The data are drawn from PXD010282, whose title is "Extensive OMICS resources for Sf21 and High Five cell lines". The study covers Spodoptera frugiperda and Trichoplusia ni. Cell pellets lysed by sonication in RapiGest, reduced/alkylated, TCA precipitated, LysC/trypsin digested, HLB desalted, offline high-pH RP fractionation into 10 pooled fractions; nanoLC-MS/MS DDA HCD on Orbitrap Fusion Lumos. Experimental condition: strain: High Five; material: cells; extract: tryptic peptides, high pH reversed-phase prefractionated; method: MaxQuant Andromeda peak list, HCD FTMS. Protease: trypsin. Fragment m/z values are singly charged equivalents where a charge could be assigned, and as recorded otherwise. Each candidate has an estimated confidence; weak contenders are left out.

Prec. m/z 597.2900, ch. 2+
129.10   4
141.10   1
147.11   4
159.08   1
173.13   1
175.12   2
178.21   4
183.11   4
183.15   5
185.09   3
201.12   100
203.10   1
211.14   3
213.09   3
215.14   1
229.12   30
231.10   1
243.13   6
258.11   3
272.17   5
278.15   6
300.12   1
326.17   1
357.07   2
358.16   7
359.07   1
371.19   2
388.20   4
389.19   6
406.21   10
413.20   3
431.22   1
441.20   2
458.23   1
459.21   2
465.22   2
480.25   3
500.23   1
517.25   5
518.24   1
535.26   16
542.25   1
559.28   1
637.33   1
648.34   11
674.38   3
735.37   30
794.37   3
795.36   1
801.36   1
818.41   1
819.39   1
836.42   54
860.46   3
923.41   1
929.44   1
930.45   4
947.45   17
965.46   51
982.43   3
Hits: {"DLETSLEQMK": "99%"}
Modifications: none | Share of listed intensity explained: 85% | Protein's organism: Trichoplusia ni | Measured neutral mass: 1192.565 Da | Stretches of unproven order: D1-L2
Interpreted peaks:
m/z 147.11: y1
m/z 278.15: y2
m/z 406.21: y3
m/z 535.26: y4
m/z 648.34: y5
m/z 735.37: y6
m/z 836.42: y7
m/z 965.46: y8
m/z 229.12: b2
m/z 358.16: b3
m/z 459.21: b4
m/z 129.10: y1-H2O
m/z 388.20: y3-H2O
m/z 389.19: y3-NH3
m/z 517.25: y4-H2O
m/z 818.41: y7-H2O
m/z 819.39: y7-NH3
m/z 947.45: y8-H2O
m/z 441.20: b4-H2O
m/z 201.12: a2
m/z 431.22: a4
m/z 203.10: ET-CO internal
m/z 213.09: ET-H2O internal
m/z 215.14: LE-CO internal
m/z 231.10: ET internal
m/z 243.13: LE internal
m/z 258.11: EQ internal
m/z 371.19: LEQ internal
m/z 458.23: SLEQ internal